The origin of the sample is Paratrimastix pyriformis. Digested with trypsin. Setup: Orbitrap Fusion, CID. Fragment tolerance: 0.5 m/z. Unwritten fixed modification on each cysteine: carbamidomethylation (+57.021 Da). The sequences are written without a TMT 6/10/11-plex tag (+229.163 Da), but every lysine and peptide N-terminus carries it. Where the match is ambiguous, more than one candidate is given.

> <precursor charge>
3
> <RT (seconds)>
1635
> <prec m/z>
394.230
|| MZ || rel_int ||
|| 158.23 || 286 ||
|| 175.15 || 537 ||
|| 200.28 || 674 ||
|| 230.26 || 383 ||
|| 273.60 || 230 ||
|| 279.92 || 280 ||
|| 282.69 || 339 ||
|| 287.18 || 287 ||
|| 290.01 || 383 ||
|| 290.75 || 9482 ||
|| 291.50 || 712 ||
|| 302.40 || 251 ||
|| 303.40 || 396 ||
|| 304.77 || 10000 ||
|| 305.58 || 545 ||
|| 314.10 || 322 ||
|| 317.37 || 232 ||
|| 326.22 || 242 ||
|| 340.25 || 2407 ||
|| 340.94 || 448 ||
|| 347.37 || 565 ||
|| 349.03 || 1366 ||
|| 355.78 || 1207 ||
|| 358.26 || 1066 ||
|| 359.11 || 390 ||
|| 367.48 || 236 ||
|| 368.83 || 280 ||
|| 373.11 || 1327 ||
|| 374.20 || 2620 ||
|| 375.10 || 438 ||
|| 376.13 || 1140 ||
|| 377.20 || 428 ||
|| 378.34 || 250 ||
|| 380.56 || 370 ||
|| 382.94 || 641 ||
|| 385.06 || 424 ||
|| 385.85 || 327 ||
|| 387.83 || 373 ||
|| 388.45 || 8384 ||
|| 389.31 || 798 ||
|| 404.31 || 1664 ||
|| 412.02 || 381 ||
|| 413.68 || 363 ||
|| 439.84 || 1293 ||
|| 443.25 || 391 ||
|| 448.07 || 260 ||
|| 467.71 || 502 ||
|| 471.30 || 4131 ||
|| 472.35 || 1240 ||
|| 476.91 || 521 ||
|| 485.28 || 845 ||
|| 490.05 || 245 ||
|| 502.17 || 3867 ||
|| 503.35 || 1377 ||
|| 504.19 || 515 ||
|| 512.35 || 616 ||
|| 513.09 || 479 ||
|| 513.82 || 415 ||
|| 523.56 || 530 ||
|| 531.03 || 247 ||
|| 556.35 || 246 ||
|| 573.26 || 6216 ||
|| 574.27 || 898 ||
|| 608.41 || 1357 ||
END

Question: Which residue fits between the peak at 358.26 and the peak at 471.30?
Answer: The distance between the peaks is 113.04, which fits the residue mass of leucine or isoleucine (L/I), 113.08.

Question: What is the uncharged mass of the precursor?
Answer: Result 1179.668 Da; calc: (m/z − 1.00728) × 3.

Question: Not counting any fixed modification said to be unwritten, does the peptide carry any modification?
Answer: Modifications to report: none.

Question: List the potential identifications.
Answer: QLHAQAQR (very strong, 99%)

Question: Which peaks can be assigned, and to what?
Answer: 175.15 y1+; 374.20 y3+; 502.17 y4+; 573.26 y5+; 355.78 y6++; 358.26 b1+; 471.30 b2+; 608.41 b3+; 304.77 b3++; 340.25 b4++; 404.31 b5++; 439.84 b6++; 485.28 y4-NH3+; 388.45 precursor-H2O+++; 375.10 y3+ M+1; 472.35 b2+ M+1; 503.35 y4+ M+1; 574.27 y5+ M+1

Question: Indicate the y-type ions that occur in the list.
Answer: y1, y3, y4, y5 and y6.

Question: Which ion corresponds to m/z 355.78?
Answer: The peak at m/z 355.78 is assigned to y6++, which represents the last 6 residues (HAQAQR), charge 2+.